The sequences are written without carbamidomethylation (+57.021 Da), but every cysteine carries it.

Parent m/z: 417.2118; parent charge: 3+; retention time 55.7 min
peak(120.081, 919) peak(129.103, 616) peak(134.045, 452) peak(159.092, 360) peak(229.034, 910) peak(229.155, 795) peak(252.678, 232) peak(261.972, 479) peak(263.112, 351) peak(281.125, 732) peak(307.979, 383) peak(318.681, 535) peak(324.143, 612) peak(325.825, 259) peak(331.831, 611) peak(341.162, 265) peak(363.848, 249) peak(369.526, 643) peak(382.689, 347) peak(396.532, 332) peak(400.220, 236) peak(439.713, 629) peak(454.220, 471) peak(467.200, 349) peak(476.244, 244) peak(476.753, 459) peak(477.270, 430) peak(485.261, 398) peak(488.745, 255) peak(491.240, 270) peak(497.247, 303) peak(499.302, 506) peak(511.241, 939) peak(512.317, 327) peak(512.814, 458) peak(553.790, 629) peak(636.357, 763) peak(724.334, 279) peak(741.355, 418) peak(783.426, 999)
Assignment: [Acetyl]-THWFHRNPL
Estimated probability: 0.99
Mods: acetylation on the N-terminus
Elemental formula: C59H80N18O13
Precursor error: -1.3 ppm
Bond coverage: 7 of 8
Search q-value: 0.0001
From protein: BRO1 domain-containing protein BROX (BROX, Q5VW32)
Protein positions: 2-10
Precursor neutral mass: 1248.614 Da
Annotation:
mz,ion
783.426,y6
511.241,b7++
120.081,Imm-F
229.155,y2
636.357,y5
281.125,b2
369.526,y8+++
553.790,y8++
324.143,int HW
318.681,y5++
499.302,y4
454.220,b6++
485.261,y7++
159.092,Imm-W
263.112,b2-H2O
467.200,b3

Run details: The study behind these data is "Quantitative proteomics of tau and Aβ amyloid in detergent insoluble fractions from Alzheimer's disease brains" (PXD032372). Organism of origin: Homo sapiens. Experimental condition: material: frontal cortex; clinical group: Alzheimer's disease. The peptides result from digestion with Lys-N. Fragmentation by HCD; spectra measured on Orbitrap Eclipse.